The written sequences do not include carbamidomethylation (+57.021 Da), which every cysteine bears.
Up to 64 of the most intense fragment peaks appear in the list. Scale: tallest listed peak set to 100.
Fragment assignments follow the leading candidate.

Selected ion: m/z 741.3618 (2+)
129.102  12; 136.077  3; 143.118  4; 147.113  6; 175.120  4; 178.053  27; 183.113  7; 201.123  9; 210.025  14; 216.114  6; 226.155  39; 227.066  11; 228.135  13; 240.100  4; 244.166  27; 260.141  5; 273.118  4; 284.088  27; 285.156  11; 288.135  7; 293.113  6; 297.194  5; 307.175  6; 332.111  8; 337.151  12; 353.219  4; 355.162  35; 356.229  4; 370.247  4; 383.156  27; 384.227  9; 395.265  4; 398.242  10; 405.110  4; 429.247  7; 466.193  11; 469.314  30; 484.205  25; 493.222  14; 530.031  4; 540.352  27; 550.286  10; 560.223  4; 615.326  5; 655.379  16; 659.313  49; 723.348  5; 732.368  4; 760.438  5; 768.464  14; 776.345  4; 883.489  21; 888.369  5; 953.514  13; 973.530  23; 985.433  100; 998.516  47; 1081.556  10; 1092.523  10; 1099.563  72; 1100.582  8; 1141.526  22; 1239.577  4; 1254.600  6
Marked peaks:
* 147.113 = y1
* 244.166 = y2
* 469.314 = y4
* 540.352 = y5
* 655.379 = y6
* 768.464 = y7
* 883.489 = y8
* 998.516 = y9
* 1099.563 = y10
* 550.286 = y10^2
* 227.066 = b2
* 284.088 = b3
* 383.156 = b4
* 484.205 = b5
* 129.102 = y1-H2O
* 226.155 = y2-H2O
* 1081.556 = y10-H2O
* 466.193 = b5-H2O
* 355.162 = a4
* 183.113 = int VT-H2O
* 201.123 = int VT
* 297.194 = int APK
* 332.111 = int TDD
Best candidate: EN[-17.0265]GVTDDLDAPKPK
Posterior probability: 70%
Runners-up: -

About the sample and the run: Sampled organism(s): Mus musculus. Recorded for this sample: strain: EGFP-SSC cell line; material: spermatogonial stem cell lysate; time: 48 h differentiation co-culture; extract: biotin-streptavidin peptide pull-down, on-bead digest. Proteolysis: trypsin. The instrument used was Orbitrap Fusion Lumos. Multiply charged fragments may be listed at their singly charged m/z, since the data were charge-deconvoluted.